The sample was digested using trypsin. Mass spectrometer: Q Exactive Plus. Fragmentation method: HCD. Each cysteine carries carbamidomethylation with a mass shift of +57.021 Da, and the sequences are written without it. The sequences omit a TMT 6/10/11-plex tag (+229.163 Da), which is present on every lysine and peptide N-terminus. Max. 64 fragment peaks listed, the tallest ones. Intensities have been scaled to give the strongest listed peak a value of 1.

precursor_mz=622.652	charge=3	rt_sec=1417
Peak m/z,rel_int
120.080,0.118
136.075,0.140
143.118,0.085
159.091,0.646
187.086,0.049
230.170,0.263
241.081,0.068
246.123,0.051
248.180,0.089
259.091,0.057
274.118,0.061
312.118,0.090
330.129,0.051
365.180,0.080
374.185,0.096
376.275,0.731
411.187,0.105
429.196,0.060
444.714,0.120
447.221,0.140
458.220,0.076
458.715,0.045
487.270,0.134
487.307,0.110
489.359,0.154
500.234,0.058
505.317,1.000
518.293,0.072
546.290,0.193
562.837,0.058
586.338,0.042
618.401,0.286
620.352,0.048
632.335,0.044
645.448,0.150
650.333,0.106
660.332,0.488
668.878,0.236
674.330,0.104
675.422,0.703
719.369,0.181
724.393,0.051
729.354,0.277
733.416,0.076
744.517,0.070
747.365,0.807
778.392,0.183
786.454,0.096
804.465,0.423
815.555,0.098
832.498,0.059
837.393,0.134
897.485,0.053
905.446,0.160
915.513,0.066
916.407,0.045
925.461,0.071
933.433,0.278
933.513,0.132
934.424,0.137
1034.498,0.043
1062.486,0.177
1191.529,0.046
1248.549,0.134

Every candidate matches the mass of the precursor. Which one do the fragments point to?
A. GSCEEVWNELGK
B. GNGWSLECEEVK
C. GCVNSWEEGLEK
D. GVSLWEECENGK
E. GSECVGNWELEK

Candidate C, GCVNSWEEGLEK.

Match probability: 0.99
Peak annotations: 376.275 is y1 +K, 505.317 is y2 +E, 618.401 is y3 +L, 675.422 is y4 +G, 804.465 is y5 +E, 933.513 is y6 +E, 447.221 is b2 +GC, 546.290 is b3 +V, 660.332 is b4 +N, 747.365 is b5 +S, 1062.486 is b7 +WE, 1191.529 is b8 +E, 1248.549 is b9 +G, 487.307 is y2-18, 786.454 is y5-18, 729.354 is b5-18, 518.293 is a3, 632.335 is a4, 719.369 is a5, 241.081 is internal EE-18, 246.123 is internal SW-28, 259.091 is internal EE, 274.118 is internal SW, 429.196 is internal EEGL, 159.091 is W immonium, 230.170 is cleaved tag
Probable co-eluting peptide: GEAYQFVEPDDEFKK [z=4] - 487.270 is b3, 650.333 is b4, 778.392 is b5, 925.461 is b6